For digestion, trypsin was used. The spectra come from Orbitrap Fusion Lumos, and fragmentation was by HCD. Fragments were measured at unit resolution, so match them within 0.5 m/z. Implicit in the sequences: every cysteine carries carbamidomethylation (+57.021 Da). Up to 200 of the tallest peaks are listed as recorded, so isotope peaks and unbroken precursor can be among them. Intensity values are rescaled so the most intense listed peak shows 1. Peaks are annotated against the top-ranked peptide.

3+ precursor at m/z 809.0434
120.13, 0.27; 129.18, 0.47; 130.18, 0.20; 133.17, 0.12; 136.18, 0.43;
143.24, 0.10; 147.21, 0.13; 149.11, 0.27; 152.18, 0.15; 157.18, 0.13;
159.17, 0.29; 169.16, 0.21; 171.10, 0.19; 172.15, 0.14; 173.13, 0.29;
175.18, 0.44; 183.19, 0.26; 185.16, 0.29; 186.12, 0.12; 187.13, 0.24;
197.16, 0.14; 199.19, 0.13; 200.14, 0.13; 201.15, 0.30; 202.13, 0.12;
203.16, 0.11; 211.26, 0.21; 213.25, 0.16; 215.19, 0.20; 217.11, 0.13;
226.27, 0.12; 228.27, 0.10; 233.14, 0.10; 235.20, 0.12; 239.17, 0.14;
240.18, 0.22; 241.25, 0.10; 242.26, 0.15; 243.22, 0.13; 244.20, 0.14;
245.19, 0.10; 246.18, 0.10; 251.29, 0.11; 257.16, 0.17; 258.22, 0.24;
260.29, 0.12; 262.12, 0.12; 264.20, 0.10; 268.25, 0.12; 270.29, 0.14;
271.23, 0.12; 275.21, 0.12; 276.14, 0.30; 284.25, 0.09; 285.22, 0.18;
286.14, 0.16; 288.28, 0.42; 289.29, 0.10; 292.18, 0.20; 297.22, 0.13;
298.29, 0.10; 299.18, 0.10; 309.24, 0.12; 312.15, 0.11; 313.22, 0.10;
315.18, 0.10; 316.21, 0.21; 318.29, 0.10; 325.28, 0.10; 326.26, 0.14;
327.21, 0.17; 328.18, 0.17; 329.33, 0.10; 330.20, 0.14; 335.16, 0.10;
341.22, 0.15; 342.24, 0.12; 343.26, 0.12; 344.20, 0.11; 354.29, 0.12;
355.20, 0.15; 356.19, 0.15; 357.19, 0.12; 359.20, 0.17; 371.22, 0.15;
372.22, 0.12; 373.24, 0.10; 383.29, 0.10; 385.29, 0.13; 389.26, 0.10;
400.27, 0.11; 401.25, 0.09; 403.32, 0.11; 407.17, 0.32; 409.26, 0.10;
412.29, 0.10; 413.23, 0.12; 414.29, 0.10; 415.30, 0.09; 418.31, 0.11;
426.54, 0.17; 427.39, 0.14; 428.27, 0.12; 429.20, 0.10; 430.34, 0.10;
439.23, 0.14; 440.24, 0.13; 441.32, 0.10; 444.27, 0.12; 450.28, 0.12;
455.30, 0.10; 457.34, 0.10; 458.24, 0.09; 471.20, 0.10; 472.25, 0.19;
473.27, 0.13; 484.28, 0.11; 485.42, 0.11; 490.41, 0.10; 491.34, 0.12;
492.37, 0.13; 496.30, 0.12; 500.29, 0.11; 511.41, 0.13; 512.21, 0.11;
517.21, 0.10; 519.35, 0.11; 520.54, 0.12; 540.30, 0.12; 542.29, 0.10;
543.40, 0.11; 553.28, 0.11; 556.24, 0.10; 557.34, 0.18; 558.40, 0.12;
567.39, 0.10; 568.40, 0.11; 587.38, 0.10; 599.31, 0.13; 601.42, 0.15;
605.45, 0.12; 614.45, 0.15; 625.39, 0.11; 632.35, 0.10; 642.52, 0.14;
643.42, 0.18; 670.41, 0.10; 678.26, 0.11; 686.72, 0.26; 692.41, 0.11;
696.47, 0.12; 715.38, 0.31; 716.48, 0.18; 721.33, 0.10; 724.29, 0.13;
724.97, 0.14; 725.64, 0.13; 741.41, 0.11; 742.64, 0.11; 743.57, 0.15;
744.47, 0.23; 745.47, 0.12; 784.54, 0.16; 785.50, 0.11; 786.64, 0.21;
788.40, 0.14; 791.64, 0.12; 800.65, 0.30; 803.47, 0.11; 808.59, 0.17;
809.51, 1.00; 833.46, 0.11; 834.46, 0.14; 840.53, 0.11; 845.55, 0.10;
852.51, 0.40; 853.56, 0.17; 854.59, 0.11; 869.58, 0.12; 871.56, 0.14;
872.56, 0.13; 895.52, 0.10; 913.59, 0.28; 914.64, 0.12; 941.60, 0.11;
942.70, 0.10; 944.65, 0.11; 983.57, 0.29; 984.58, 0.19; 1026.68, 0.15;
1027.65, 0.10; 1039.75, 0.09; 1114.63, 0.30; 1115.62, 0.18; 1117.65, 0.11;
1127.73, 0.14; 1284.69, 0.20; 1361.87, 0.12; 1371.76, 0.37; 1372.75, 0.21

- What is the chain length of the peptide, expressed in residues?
  Its length is 21 residues.

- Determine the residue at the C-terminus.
  R, that is, arginine.

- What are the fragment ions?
  m/z 175.18: y1 +R
m/z 288.28: y2 +L
m/z 359.20: y3 +A
m/z 472.25: y4 +L
m/z 601.42: y5 +E
m/z 715.38: y6 +N
m/z 852.51: y7 +H
m/z 983.57: y8 +M
m/z 1114.63: y9 +M
m/z 614.45: y10^2 +L
m/z 1284.69: y11 +G
m/z 1371.76: y12 +S
m/z 686.72: y12^2
m/z 786.64: y14^2 +SI
m/z 871.56: y16^2 +GL
m/z 292.18: b2 +MC
m/z 407.17: b3 +D
m/z 157.18: y1-H2O
m/z 270.29: y2-H2O
m/z 724.29: b6-NH3
m/z 136.18: immonium Y
m/z 716.48: y6 13C
m/z 853.56: y7 13C
m/z 984.58: y8 13C
m/z 1115.62: y9 13C
m/z 1372.75: y12 13C

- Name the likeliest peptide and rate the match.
  MCDYNGLSISGLMMHNELALR (confidence 99%)

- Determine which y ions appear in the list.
  y1, y2, y3, y4, y5, y6, y7, y8, y9, y10, y11, y12, y14 and y16.

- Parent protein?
  L-serine dehydratase TdcG (tdcG, P42630), residues 180 to 200.

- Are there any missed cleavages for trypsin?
  Zero missed sites.